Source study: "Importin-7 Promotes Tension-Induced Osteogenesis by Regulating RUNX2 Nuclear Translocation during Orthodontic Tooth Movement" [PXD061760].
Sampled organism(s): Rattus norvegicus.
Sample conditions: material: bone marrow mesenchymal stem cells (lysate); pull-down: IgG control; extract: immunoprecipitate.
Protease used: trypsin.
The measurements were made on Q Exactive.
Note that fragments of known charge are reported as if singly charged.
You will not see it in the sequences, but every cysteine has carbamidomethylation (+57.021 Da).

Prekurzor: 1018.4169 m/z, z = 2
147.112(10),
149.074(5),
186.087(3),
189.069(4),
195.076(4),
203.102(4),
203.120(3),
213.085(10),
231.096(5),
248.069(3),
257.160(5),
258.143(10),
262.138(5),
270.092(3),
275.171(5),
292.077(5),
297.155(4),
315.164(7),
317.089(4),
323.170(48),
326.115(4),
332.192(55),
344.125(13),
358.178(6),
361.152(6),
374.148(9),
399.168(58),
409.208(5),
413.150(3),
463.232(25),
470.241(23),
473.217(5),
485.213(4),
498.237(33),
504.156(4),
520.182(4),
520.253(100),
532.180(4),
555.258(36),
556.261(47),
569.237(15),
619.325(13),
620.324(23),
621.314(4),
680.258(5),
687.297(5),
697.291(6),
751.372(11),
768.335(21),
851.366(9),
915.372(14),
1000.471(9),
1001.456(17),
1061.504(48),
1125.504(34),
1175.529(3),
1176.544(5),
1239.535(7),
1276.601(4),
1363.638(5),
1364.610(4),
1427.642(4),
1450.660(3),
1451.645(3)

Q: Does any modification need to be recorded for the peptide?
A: Yes. The peptide carries the following: oxidation on M11.

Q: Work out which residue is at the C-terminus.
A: Lysine (K).

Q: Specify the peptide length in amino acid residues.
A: 17 residues long.

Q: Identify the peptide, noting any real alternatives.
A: ETMCSSTNPIM[Oxidation]AQCFDK
Conf.: very strong

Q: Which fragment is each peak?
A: 147.112 = y1+, 203.102 = a2+, 213.085 = b2-H2O+, 231.096 = b2+, 262.138 = y2+, 344.125 = b3-H2O+, 409.208 = y3+, 504.156 = b4-H2O+, 569.237 = y4+, 680.258 = y5-NH3+, 697.291 = y5+, 768.335 = y6+, 851.366 = y7-CH4SO+, 915.372 = y7+, 1061.504 = y9-CH4SO+, 1125.504 = y9+, 1239.535 = y10+, 1276.601 = y11-CH4SO+, 1427.642 = y12+, 1450.660 = y13-CH4SO+

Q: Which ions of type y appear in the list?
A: y1, y2, y3, y4, y5, y6, y7, y9, y10 and y12.

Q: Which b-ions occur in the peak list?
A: b2.

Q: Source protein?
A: Unconventional myosin-Ic (Myo1c, Q63355), residues 553 to 569.

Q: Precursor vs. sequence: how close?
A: Theory gives m/z 1018.4150; the error is then +1.8 ppm.